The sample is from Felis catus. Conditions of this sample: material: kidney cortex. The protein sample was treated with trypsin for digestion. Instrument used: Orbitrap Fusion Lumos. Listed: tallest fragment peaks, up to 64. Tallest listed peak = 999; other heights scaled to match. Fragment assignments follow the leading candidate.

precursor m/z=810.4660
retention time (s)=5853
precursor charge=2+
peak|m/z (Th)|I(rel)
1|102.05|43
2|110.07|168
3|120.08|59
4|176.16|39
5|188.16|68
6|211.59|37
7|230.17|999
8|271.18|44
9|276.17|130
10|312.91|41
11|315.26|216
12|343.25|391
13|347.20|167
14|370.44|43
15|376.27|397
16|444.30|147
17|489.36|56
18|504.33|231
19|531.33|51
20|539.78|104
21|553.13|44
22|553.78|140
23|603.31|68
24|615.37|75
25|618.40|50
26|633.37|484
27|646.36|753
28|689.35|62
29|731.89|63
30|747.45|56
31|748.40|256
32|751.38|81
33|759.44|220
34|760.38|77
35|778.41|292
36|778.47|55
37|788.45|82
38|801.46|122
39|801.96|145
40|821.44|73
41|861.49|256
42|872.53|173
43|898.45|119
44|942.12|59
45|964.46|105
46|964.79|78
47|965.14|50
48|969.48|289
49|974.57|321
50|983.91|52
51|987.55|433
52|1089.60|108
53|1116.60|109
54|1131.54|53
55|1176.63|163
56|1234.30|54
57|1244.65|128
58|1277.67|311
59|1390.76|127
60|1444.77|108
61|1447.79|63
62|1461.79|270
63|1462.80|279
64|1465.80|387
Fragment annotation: {"y1": 376.27, "y2": 504.33, "y3": 633.37, "y4": 748.40, "y5": 861.49, "y6": 974.57, "y7": 1089.60, "y8": 1176.63, "y9": 1277.67, "b1": 343.25, "b2": 444.30, "b3": 531.33, "b4": 646.36, "b5": 759.44, "b6": 872.53, "b7": 987.55, "b8": 1116.60, "b9": 1244.65, "y3-H2O": 615.37, "a1": 315.26, "p-H2O++": 801.46, "E immonium": 102.05, "tag ion": 230.17, "p-H2O++ isotope": 801.96}
Plausible peptides:
1. [TMT6plex]-LTSDIIDEQK[TMT6plex]: confident
Modifications: a TMT 6/10/11-plex tag on the N-terminus and a TMT 6/10/11-plex tag on K10
Chemical formula: C65[13C]8H124N14[15N]2O24
Calculated mass: 1618.9183 Da
Precursor mass error: -0.6 ppm
Intensity explained: 61%
Bonds covered: 9 of 9
Protein: N-ribosyldihydronicotinamide:quinone dehydrogenase 2 (NQO2, A0ABI7XUE5)
Taxon: Felis catus
Cleavage: one end was not made by the enzyme
Residues the ladder does not order: none